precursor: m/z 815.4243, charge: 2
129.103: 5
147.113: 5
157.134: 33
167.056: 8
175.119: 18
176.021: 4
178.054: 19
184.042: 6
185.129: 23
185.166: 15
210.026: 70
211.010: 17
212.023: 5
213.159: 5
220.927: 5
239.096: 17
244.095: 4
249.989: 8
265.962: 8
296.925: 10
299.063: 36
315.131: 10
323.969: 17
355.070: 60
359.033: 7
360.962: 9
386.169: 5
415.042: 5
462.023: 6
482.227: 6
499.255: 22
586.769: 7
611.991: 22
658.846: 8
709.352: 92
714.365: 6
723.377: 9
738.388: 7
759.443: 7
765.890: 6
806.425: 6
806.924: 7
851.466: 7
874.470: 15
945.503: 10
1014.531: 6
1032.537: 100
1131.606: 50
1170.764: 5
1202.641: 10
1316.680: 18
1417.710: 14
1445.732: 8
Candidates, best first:
1. AIENAVSADEIKVDR 0.99
Elemental formula: C68H116N20O26
Monoisotopic mass: 1628.8370 Da
Error: -1.8 ppm
Bonds covered: 9 of 14
Precursor neutral mass: 1628.834 Da
Order not shown by the fragments: A1-I2, E10-D14
Fragment assignments:
129.103: 5 = n/a
147.113: 5 = n/a
157.134: 33 = a2
167.056: 8 = n/a
175.119: 18 = y1
176.021: 4 = n/a
178.054: 19 = n/a
184.042: 6 = n/a
185.129: 23 = b2
185.166: 15 = n/a
210.026: 70 = n/a
211.010: 17 = n/a
212.023: 5 = n/a
213.159: 5 = n/a
220.927: 5 = n/a
239.096: 17 = n/a
244.095: 4 = internal EN
249.989: 8 = n/a
265.962: 8 = n/a
296.925: 10 = n/a
299.063: 36 = n/a
315.131: 10 = internal ENA
323.969: 17 = n/a
355.070: 60 = n/a
359.033: 7 = n/a
360.962: 9 = n/a
386.169: 5 = n/a
415.042: 5 = n/a
462.023: 6 = n/a
482.227: 6 = b5-NH3
499.255: 22 = b5
586.769: 7 = n/a
611.991: 22 = n/a
658.846: 8 = y12++
709.352: 92 = n/a
714.365: 6 = y13-H2O++
723.377: 9 = y13++
738.388: 7 = b8-H2O
759.443: 7 = y6
765.890: 6 = n/a
806.425: 6 = prec-H2O++
806.924: 7 = prec-NH3++
851.466: 7 = n/a
874.470: 15 = y7
945.503: 10 = y8
1014.531: 6 = y9-H2O
1032.537: 100 = y9
1131.606: 50 = y10
1170.764: 5 = n/a
1202.641: 10 = y11
1316.680: 18 = y12
1417.710: 14 = n/a
1445.732: 8 = y13

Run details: Enzyme: trypsin. The instrument used was Q Exactive.